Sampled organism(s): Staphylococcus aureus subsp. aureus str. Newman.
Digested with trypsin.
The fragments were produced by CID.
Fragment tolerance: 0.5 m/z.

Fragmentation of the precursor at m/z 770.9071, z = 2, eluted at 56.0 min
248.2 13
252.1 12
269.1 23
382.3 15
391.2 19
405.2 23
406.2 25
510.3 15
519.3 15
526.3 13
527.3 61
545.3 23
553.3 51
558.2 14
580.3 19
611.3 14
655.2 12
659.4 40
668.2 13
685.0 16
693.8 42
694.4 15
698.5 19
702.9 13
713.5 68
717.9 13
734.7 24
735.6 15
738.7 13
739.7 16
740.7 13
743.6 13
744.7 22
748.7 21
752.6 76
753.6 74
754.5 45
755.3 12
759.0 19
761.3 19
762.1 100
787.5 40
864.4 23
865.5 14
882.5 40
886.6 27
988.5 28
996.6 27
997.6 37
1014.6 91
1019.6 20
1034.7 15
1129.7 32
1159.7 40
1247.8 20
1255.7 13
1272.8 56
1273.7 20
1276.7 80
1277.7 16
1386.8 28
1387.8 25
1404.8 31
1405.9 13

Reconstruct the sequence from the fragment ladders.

With a charge of 2+, the precursor at m/z 770.9071 amounts to 1539.800 Da as a neutral molecule.

Starting from water plus a proton (19.018), the y series reads from the C-terminus:
y2 269.1: +250.1 = possibly H + L/I, or S + Y (order not shown)
y3 382.3: +113.2 = L/I
y4 545.3: +163.0 = Y
y5 659.4: +114.1 = N
y6 787.5: +128.1 = K/Q
y7 886.6: +99.1 = V
y8 1014.6: +128.0 = K/Q
y9 1129.7: +115.1 = D
y10 1276.7: +147.0 = F
y11 1404.8: +128.1 = K/Q
What is left from the last y ion to MH+: 136.0 = an unread stretch

b series (read from the N-terminus; start 1.007, a proton):
b ion 527.3: +526.3 = an unread stretch
b ion 882.5: +355.2 = an unread stretch
b ion 996.6: +114.1 = N
b ion 1159.7: +163.1 = Y
b ion 1272.8: +113.1 = L/I
b ion 1386.8: +114.0 = N
The gap from the last b ion to the whole peptide (MH+, less water) is 136.0, which corresponds to an unread stretch

Sequence with mass gaps: <136.0>(K/Q)FD(K/Q)V(K/Q)NYLN<136.0>. Any L could be I.

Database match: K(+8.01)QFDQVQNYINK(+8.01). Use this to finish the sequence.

136.0 = K(+8.01) (calculated 136.109)
136.0 = K(+8.01) (calculated 136.109)
Peptide mass: 1539.802 Da (calculated).

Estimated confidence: 0.99
Assignments: 248.2 (b2-17), 269.1 (y2), 382.3 (y3), 510.3 (b4-17), 527.3 (b4), 545.3 (y4), 580.3 (b9^2+), 659.4 (y5), 702.9 (y11^2+), 762.1 (p-18^2+), 787.5 (y6), 864.4 (b7-18), 882.5 (b7), 886.6 (y7), 996.6 (b8), 997.6 (y8-17), 1014.6 (y8), 1129.7 (y9), 1159.7 (b9), 1255.7 (b10-17), 1272.8 (b10), 1273.7 (b10 13C), 1276.7 (y10), 1277.7 (y10 13C), 1386.8 (b11), 1404.8 (y11), 1405.9 (y11 13C)